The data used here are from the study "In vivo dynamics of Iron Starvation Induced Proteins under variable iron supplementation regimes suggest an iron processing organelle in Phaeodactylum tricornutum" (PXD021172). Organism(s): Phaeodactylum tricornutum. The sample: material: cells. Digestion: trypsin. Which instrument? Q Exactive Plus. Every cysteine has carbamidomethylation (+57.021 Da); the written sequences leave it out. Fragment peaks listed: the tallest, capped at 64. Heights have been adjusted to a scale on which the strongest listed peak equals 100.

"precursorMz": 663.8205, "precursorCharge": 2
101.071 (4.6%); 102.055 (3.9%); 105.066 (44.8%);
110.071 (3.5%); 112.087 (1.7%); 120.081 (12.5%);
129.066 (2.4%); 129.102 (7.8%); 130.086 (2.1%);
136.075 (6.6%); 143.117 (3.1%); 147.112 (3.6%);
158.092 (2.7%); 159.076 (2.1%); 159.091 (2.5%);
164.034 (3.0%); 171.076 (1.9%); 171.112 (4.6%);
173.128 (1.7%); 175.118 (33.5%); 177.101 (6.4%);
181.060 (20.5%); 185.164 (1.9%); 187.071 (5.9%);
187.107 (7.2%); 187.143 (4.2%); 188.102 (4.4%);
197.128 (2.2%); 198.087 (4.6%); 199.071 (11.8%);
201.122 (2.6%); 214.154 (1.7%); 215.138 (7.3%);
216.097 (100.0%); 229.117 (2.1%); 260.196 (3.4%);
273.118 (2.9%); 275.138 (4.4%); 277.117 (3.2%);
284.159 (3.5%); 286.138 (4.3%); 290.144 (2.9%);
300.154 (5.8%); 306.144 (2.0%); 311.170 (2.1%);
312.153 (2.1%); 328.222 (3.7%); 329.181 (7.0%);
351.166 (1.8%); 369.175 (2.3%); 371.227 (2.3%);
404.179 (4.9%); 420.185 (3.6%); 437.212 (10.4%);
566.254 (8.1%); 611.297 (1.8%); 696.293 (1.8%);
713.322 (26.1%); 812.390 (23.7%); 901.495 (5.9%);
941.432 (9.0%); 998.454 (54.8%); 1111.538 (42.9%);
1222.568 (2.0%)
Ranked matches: {"SQLGEVFEFDR": "99%"}
Chemical formula: C59H87N15O20
Precursor mass error: +1.0 ppm
Matched intensity: 72%
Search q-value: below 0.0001
Protein's organism: Phaeodactylum tricornutum
Neutral mass: 1325.626 Da
What each peak is: 216.10 (b2) | 998.45 (y8) | 1111.54 (y9) | 175.12 (y1) | 713.32 (y5) | 812.39 (y6) | 120.08 (imm F) | 199.07 (b2-NH3) | 437.21 (y3) | 941.43 (y7) | 566.25 (y4) | 329.18 (b3) | 187.07 (GE internal) | 300.15 (LGE internal) | 101.07 (imm Q) | 171.11 (LG internal) | 198.09 (b2-H2O) | 188.10 (a2) | 286.14 (GEV internal) | 102.06 (imm E) | 420.19 (y3-NH3) | 277.12 (FE internal) | 143.12 (LG-CO internal) | 273.12 (y2-NH3) | 290.14 (y2) | 158.09 (y1-NH3) | 201.12 (EV-CO internal) | 369.18 (b4-NH3) | 229.12 (EV internal) | 159.08 (GE-CO internal) | 311.17 (b3-H2O) | 312.15 (b3-NH3) | 1222.57 (y10-NH3) | 696.29 (y5-NH3) | 611.30 (y10-H2O^2) | 112.09 (imm R-NH3)